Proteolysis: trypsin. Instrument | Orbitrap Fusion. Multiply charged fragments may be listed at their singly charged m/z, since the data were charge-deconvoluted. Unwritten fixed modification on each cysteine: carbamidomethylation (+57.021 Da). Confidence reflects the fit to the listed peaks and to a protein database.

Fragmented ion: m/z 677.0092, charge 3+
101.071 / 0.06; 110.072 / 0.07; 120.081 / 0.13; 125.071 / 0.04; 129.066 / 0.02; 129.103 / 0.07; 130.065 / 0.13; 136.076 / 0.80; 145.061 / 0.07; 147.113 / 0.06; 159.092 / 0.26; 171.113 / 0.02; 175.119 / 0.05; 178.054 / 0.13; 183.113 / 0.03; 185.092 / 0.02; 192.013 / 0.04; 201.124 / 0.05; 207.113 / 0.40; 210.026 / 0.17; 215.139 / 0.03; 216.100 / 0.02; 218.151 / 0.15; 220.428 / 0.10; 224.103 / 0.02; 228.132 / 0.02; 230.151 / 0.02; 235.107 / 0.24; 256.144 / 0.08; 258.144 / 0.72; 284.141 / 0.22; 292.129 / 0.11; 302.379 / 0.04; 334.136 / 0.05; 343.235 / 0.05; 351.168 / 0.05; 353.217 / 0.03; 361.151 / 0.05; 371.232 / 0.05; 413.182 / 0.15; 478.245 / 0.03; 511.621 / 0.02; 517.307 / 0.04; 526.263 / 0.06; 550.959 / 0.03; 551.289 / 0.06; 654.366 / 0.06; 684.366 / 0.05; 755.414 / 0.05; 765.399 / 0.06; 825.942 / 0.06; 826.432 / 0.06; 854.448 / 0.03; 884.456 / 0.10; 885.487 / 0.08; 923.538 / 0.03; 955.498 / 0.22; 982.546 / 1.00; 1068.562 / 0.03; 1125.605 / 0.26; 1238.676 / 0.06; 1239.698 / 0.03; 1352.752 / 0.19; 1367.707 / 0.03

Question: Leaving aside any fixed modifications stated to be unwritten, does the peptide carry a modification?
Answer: None to report.

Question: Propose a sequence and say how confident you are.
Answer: YAGSPWELGLAETHQTLR
Conf.: confident
Could also be: none

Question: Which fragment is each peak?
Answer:
ion	m/z
Imm-Y	136.076
a2	207.113
Imm-W	159.092
y10	1125.605
b2	235.107
y8	955.498
internal PWE	413.182
b3	292.129
y7	884.456
Imm-H	110.072
internal PWEL	526.263
y14^2+	825.942
y5	654.366
Imm-Q	101.071
y11	1238.676
y6	755.414
b4-H2O	361.151
y1	175.119
y12^2+	684.366
y4	517.307
y12	1367.707
y9	1068.562
y8^2+	478.245

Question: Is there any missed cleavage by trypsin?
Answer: It has none.

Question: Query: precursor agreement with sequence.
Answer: Calculated m/z 677.0094 implies an error of -0.4 ppm.